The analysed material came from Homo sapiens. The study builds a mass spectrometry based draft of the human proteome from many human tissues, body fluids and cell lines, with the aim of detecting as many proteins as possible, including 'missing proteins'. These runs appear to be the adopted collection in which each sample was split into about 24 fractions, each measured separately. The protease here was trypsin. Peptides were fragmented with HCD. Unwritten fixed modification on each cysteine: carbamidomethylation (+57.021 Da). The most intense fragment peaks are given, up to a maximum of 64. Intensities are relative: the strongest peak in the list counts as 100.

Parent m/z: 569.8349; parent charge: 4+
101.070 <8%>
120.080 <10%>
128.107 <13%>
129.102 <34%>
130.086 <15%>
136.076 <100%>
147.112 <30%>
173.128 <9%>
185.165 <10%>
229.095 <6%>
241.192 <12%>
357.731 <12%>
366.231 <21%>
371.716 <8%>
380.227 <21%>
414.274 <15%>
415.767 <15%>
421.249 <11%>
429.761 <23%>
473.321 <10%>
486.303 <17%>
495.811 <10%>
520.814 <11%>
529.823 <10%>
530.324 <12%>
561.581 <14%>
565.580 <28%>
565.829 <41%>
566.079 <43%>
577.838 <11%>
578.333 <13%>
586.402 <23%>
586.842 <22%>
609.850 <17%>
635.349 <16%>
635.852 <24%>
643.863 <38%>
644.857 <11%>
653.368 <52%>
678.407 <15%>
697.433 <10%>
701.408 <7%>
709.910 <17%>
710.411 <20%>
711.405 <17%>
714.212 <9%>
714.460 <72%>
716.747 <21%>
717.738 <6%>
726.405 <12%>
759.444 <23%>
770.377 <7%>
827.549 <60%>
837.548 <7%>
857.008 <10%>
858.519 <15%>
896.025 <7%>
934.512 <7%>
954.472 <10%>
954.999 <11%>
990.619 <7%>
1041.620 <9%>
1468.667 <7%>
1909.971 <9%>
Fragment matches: 101.07 imm(Q) | 120.08 imm(F) | 129.10 y1-H2O | 130.09 y1-NH3 | 136.08 imm(Y) | 147.11 y1 | 229.10 NN internal | 357.73 y6 2+ | 371.72 b6-NH3 2+ | 380.23 b6 2+ | 414.27 y7 2+ | 421.25 b7-NH3 2+ | 429.76 b7 2+ | 473.32 y4 | 486.30 b8 2+ | 495.81 y8 2+ | 520.81 b9-H2O 2+ | 529.82 b9 2+ | 530.32 b9 2+ M+1 | 565.58 precursor-NH3 4+ | 565.83 precursor-NH3 4+ M+1 | 566.08 precursor-NH3 4+ M+2 | 577.84 b10-H2O 2+ | 578.33 b10-NH3 2+ | 586.40 y5 | 586.84 b10 2+ | 609.85 y10 2+ | 635.35 b11-NH3 2+ | 635.85 b11-NH3 2+ M+1 | 643.86 b11 2+ | 644.86 y11-NH3 2+ | 653.37 y11 2+ | 678.41 y17 3+ | 697.43 y6-NH3 | 701.41 y12-NH3 2+ | 709.91 y12 2+ | 710.41 y12 2+ M+1 | 714.46 y6 | 716.75 y18 3+ | 759.44 b6 | 827.55 y7 | 858.52 b7 | 990.62 y8 | 1041.62 b9-NH3
Possible sequences:
* KDVRFIVLSNNYLQIRGIK [confident, 99%]
Formula: C104H174N30O27; From protein: Neural cell adhesion molecule 1 (NCAM1, P13591); Order taken from the database: V3-I6, R16-I18